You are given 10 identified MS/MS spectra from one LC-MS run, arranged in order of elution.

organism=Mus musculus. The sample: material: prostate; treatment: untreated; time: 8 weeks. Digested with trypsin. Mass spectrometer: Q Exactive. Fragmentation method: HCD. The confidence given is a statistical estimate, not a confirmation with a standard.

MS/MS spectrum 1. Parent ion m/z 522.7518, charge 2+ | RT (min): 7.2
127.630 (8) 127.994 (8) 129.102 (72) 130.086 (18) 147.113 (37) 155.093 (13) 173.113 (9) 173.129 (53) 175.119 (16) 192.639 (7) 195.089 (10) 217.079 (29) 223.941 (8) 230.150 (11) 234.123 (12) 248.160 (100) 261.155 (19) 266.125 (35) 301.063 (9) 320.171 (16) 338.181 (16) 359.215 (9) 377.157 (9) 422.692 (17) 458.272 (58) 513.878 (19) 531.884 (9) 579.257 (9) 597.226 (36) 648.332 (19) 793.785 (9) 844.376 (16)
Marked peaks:
y1-H2O 129.102
y1-NH3 130.086
y1 147.113
a2 173.129
y2-H2O 230.150
y2 248.160
int HQ 266.125
b3-H2O 320.171
b3 338.181
y7++ 422.692
y5 579.257
y7 844.376
ID: SIHQESDTK [0.99]
Bond coverage: 5 of 8
Order not shown by the fragments: S1-I2, E5-D7

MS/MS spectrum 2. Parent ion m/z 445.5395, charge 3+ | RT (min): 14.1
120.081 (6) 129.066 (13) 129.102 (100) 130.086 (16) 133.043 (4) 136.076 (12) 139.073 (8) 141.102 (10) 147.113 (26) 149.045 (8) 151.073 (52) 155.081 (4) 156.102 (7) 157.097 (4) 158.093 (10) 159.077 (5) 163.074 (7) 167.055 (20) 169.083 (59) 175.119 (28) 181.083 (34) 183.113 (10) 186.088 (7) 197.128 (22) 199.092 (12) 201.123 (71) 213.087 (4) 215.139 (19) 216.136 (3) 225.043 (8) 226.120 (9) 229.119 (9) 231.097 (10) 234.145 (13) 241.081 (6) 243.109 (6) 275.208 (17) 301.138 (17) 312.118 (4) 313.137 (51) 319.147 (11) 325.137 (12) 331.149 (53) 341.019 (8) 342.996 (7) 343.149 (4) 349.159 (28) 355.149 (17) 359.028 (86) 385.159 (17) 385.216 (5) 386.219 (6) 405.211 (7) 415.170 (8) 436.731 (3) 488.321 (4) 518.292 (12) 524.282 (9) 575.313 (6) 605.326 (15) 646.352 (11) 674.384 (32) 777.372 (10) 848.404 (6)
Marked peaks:
y1-H2O 129.102
y1-NH3 130.086
y1 147.113
a2 201.123
b2 229.119
y2 275.208
y5 518.292
y6 605.326
y8 777.372
y9 848.404
ID: DLEEAGDSGADKK [0.99]
Bond coverage: 7 of 12
Order not shown by the fragments: D1-L2, G6-D7, G9-D11

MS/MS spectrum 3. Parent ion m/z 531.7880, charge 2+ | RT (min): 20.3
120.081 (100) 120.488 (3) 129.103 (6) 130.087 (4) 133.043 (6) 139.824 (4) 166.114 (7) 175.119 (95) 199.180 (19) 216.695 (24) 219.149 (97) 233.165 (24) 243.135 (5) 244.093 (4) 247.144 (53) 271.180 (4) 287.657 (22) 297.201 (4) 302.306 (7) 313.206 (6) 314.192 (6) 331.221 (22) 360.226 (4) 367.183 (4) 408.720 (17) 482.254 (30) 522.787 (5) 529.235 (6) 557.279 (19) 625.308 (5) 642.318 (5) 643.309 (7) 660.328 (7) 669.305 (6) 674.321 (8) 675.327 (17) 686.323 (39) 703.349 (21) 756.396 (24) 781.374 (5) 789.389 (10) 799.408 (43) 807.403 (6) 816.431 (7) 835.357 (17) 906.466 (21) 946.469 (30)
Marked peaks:
imm F 120.081
y1 175.119
a2 219.149
int IE 243.135
int EN 244.093
b2 247.144
y4++ 287.657
y2-NH3 314.192
y2 331.221
b3 360.226
y6++ 408.720
y7++ 482.254
prec-H2O++ 522.787
int ENER 529.235
y4-NH3 557.279
y5-NH3 686.323
y5 703.349
y6-NH3 799.408
y6 816.431
y7-NH3 946.469
ID: VFIENERR [0.99]
Bond coverage: 6 of 7
Order not shown by the fragments: N5-E6

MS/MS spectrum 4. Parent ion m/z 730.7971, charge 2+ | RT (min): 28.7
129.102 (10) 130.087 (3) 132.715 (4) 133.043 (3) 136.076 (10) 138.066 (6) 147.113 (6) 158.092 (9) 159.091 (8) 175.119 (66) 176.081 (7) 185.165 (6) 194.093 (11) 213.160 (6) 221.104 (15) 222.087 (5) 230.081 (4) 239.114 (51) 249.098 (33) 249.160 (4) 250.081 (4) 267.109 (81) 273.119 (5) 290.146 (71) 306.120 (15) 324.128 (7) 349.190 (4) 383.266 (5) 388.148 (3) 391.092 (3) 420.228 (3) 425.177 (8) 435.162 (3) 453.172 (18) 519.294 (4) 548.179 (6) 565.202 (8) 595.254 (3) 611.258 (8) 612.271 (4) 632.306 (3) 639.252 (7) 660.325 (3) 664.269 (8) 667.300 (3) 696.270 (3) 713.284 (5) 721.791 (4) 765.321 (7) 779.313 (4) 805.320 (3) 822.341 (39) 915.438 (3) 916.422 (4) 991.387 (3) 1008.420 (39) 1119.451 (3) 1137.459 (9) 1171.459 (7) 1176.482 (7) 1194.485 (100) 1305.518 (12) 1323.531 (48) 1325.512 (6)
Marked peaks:
imm C(cam) 133.043
y1-NH3 158.092
imm W 159.091
y1 175.119
a2 239.114
b2-H2O 249.098
b2 267.109
y2-NH3 273.119
y2 290.146
b3-H2O 306.120
b3 324.128
y3-NH3 388.148
int C[Carbamidomethyl]DD 391.092
a4 425.177
b4-H2O 435.162
b4 453.172
y4-NH3 548.179
y4 565.202
a5 611.258
b5 639.252
y5 664.269
b6 696.270
prec-H2O++ 721.791
y6 765.321
b7-H2O 779.313
y7-NH3 805.320
y7 822.341
y8-NH3 991.387
y8 1008.420
y9-H2O 1119.451
y9 1137.459
b10 1171.459
y10-H2O 1176.482
y10 1194.485
y11-H2O 1305.518
y11 1323.531
ID: HEGEWGTVC[Carbamidomethyl]DDR [0.99]
Bond coverage: 10 of 11
Order not shown by the fragments: C9-D10

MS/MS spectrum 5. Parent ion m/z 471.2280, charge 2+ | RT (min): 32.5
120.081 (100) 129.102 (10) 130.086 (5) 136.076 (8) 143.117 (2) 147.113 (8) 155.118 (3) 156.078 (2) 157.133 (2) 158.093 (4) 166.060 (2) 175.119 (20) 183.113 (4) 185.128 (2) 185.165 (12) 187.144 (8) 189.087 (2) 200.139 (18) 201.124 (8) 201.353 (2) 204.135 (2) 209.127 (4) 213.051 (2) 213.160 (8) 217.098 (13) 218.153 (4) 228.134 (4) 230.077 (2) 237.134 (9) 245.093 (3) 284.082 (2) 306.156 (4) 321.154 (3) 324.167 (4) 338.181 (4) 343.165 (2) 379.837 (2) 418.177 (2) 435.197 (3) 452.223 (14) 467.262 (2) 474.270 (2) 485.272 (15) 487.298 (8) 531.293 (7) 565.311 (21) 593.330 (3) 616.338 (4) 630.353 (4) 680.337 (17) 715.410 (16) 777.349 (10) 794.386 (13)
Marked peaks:
imm F 120.081
imm Y 136.076
y1-NH3 158.093
y1 175.119
int LN-CO 200.139
int LN 228.134
int ND 230.077
b2-NH3 245.093
y2-NH3 321.154
y2 338.181
y3-NH3 435.197
y3 452.223
y4 565.311
y5 680.337
y6-NH3 777.349
y6 794.386
ID: FNDLNYR [0.99]
Bond coverage: 6 of 6
Order not shown by the fragments: none

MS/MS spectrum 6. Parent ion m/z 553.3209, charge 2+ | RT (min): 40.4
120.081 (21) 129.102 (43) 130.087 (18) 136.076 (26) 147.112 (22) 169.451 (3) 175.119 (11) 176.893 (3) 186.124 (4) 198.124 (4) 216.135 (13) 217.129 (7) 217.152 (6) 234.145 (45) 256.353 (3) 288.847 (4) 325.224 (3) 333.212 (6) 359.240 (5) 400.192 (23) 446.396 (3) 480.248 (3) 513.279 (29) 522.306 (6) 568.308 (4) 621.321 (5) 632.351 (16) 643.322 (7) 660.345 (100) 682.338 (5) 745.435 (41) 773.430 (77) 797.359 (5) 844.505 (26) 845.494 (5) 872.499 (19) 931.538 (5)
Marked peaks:
imm F 120.081
y1-H2O 129.102
y1-NH3 130.087
y1 147.112
y2-H2O 216.135
y2 234.145
y3 333.212
b3 400.192
b4 513.279
a5 632.351
b5-NH3 643.322
b5 660.345
a6 745.435
b6 773.430
a7 844.505
b7 872.499
ID: RQDLFIVSK [0.99]
Bond coverage: 6 of 8
Order not shown by the fragments: R1-D3

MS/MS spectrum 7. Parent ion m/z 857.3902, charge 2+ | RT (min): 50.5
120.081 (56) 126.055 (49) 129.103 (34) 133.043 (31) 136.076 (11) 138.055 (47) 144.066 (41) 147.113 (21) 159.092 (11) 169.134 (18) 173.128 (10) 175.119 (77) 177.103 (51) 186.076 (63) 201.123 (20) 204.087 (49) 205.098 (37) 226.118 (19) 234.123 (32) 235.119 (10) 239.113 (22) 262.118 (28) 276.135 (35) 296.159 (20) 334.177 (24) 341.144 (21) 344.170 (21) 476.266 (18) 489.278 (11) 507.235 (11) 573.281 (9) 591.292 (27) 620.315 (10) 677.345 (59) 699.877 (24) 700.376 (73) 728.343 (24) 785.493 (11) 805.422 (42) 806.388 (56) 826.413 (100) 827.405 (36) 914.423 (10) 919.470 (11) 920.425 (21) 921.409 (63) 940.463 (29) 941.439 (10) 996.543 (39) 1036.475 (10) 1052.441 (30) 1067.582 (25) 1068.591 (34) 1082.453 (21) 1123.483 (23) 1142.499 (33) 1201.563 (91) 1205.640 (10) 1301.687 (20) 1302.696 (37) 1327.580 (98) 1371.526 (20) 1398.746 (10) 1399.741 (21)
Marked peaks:
imm W 159.092
y1 175.119
b4-H2O 341.144
y4-H2O 573.281
y4 591.292
y5 728.343
y6 914.423
b10 1123.483
y8 1142.499
ID: ADATNVNNWHWTER [0.90]
Bond coverage: 5 of 13
Order not shown by the fragments: A1-V6, W11-E13

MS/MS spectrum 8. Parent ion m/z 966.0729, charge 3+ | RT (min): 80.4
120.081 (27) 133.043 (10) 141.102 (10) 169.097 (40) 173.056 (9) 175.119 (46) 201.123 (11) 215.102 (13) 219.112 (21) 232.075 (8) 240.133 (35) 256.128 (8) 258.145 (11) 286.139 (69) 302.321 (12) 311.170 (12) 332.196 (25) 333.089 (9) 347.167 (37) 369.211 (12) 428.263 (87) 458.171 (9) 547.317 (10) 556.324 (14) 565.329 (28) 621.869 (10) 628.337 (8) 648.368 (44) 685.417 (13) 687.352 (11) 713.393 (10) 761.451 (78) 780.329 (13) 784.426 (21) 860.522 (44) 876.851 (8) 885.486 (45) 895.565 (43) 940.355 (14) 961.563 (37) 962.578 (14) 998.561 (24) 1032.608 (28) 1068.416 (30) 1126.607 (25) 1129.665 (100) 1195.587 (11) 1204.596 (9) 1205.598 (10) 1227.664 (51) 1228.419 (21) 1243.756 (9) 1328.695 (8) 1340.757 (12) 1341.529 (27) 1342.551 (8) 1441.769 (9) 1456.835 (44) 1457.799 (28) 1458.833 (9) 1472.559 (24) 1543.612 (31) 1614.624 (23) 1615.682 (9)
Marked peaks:
imm F 120.081
imm C(cam) 133.043
b2 173.056
y1 175.119
a3 258.145
b3 286.139
y3 347.167
y7 780.329
y8 940.355
y10 1068.416
y12 1341.529
y13 1472.559
y14 1543.612
ID: DGLLDVM[Oxidation]VGDNHAAMLC[Carbamidomethyl]GAC[Carbamidomethyl]GNFDGDR [0.90]
Bond coverage: 10 of 26
Order not shown by the fragments: D1-G2, L4-A13, L16-C17, G18-A19, G21-D24, G25-D26
Apparently also in the isolation window: AC[Carbamidomethyl]GDSTLTQITAGLDPVGR, 2+, precursor 966.48. Ions: b2 232.075, y4 428.263, y7 713.393, y8 784.426, y10 998.561, y12 1227.664, y13 1340.757

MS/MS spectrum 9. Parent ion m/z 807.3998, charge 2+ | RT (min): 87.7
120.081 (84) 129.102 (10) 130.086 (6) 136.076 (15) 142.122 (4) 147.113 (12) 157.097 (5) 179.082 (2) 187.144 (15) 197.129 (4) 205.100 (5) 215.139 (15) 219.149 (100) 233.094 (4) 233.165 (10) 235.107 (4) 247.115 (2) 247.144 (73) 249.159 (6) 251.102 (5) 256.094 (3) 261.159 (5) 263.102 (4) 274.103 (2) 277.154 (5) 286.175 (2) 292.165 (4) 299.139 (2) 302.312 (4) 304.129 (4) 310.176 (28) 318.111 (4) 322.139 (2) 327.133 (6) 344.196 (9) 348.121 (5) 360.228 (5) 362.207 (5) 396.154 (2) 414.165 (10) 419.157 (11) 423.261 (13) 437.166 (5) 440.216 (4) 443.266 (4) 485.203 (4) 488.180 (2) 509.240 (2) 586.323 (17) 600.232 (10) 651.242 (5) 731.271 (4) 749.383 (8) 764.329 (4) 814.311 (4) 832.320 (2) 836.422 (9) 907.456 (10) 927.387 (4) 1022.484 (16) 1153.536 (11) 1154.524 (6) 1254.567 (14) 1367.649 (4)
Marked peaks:
imm F 120.081
y1-H2O 129.102
y1-NH3 130.086
imm Y 136.076
y1 147.113
int LT-CO 187.144
int LT-H2O 197.129
int TM-CO 205.100
int LT 215.139
a2 219.149
int TM 233.094
int FL-CO 233.165
b2 247.144
int YI-CO 249.159
int SY 251.102
int DAS-H2O 256.094
int FL 261.159
int DAS 274.103
int YI 277.154
y2-H2O 292.165
int YY-CO 299.139
int ASY-H2O 304.129
y2 310.176
int MDA 318.111
int ASY 322.139
int YY 327.133
int FLT-H2O 344.196
int TMD 348.121
b3 360.228
int FLT 362.207
int SYY-H2O 396.154
int SYY 414.165
int TMDA 419.157
y3 423.261
int DASY 437.166
int YYI 440.216
b4-H2O 443.266
int ASYY 485.203
y4 586.323
y5 749.383
y6 836.422
y7 907.456
y8 1022.484
y10 1254.567
y11 1367.649
ID: VFLTMDASYYIYK [0.99]
Bond coverage: 10 of 12
Order not shown by the fragments: V1-F2, T4-M5

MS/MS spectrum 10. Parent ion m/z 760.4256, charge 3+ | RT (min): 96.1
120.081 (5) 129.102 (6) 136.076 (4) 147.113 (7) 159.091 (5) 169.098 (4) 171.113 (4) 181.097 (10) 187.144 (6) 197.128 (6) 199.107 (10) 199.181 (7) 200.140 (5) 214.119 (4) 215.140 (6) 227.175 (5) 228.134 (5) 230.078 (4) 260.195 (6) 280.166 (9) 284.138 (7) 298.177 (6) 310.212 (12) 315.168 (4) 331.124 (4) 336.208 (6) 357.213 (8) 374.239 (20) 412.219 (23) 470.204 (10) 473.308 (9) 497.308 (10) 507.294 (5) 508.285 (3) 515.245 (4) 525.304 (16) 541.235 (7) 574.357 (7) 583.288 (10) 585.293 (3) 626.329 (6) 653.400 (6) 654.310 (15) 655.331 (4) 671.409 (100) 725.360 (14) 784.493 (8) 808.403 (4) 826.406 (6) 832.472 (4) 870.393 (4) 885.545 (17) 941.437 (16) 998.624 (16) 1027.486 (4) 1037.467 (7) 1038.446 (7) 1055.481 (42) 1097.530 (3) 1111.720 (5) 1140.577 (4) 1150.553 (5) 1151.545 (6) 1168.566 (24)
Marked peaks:
y1-H2O 129.102
y1 147.113
imm W 159.091
b2 169.098
int PT-CO 171.113
int PT-H2O 181.097
int LT-CO 187.144
int LT-H2O 197.128
int PT 199.107
int II-CO 199.181
int NI-CO 200.140
int VN 214.119
int LT 215.140
int II 227.175
int NI 228.134
int DN 230.078
y2 260.195
int PTV-H2O 280.166
int PW 284.138
int PTV 298.177
int TVN 315.168
int TDN 331.124
y6++ 336.208
y3-NH3 357.213
y3 374.239
int PTVN 412.219
int PWGE 470.204
y4 473.308
int PTVNL 525.304
b5 541.235
y5 574.357
int PWGEL 583.288
y6-H2O 653.400
y6 671.409
b7 725.360
y7 784.493
b8-H2O 808.403
b8 826.406
y8 885.545
b9 941.437
y9 998.624
a10 1027.486
b10-H2O 1037.467
b10-NH3 1038.446
b10 1055.481
y10 1111.720
a11 1140.577
b11-H2O 1150.553
b11-NH3 1151.545
b11 1168.566
ID: APWGELATDNIILTIPTVNLK [0.99]
Bond coverage: 16 of 20
Order not shown by the fragments: A1-P2, W3-E5, L6-A7